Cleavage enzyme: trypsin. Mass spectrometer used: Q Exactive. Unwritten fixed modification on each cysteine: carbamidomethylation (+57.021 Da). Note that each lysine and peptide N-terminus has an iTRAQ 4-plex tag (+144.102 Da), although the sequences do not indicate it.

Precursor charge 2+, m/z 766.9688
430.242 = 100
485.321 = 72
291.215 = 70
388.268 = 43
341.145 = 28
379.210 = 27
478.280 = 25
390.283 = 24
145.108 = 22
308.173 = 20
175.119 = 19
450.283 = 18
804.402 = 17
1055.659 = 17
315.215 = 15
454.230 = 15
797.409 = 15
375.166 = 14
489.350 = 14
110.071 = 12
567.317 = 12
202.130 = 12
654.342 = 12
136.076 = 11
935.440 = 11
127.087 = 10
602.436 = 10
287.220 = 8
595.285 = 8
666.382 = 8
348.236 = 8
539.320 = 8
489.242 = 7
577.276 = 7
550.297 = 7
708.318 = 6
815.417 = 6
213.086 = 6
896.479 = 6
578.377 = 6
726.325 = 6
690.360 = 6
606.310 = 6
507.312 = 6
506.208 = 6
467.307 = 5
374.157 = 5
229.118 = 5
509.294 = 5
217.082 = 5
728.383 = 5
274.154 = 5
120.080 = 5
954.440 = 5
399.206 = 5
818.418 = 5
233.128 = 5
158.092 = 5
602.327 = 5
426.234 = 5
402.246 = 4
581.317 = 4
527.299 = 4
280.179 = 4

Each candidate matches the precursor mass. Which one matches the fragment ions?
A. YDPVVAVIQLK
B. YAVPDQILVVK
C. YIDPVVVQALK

It is B, YAVPDQILVVK. Looking at matched b and y ions, we get 2 for A, 10 for B and 2 for C.

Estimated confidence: 99%
Peak annotations: 291.215 = y1, 341.145 = int(PDQ), 379.210 = b2, 478.280 = b3, 390.283 = y2, 145.108 = tag ion, 308.173 = b1, 450.283 = a3, 1055.659 = y8, 454.230 = int(PDQI), 489.350 = y3, 567.317 = int(PDQIL), 136.076 = immonium Y, 602.436 = y4, 666.382 = int(PDQILV), 690.360 = b5, 818.418 = b6, 280.179 = a1